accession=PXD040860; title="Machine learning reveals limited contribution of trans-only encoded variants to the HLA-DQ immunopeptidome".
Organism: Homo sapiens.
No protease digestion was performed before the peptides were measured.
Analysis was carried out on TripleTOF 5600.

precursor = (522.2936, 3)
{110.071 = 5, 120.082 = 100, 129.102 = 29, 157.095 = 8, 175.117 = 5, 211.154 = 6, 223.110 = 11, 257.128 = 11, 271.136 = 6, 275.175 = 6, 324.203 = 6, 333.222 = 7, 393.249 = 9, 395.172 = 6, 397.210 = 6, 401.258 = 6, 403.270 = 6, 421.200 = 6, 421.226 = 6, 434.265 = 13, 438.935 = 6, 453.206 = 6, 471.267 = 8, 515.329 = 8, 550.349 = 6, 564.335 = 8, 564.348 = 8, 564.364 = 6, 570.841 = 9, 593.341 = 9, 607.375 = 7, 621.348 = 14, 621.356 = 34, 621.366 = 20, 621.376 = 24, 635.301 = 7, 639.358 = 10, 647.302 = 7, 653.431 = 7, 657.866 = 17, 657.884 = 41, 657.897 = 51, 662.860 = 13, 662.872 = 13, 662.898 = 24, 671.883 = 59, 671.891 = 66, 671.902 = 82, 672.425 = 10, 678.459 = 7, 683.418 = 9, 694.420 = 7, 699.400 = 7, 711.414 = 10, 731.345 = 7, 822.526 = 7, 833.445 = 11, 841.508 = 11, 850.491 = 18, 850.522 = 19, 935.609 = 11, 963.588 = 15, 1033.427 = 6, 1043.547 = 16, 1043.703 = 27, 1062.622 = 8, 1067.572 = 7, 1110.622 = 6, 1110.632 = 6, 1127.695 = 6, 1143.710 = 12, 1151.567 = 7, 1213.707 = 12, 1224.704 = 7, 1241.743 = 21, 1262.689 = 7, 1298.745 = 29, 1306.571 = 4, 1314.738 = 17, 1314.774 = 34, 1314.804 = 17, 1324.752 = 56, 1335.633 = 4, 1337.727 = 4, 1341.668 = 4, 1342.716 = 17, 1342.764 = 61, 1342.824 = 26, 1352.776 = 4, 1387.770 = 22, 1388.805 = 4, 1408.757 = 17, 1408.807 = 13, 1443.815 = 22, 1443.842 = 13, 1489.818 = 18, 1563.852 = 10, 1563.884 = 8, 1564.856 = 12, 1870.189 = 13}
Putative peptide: GVEVRVARIFNTFG (99%)
Mods: none
Calculated mass: 1563.8522 Da
Precursor mass error: +4.3 ppm
Matched intensity: 38%
Cleavages seen: 7 of 13
Measured neutral mass: 1563.859 Da
Stretches of unproven order: G1-V2, E3-A7, I9-F10
Fragment assignments:
223.110: y2
1408.757: y12
157.095: b2
711.414: b7
434.265: b8++
1127.695: b10
564.335: b10++
1241.743: b11
621.356: b11++
1342.764: b12
671.883: b12++
1489.818: b13
1262.689: y11-NH3
850.491: b8-NH3
963.588: b9-NH3
1110.632: b10-NH3
1224.704: b11-NH3
1324.752: b12-H2O
662.872: b12-H2O++
129.102: a2
683.418: a7
1213.707: a11
1314.774: a12
1564.856: precursor
120.082: imm. F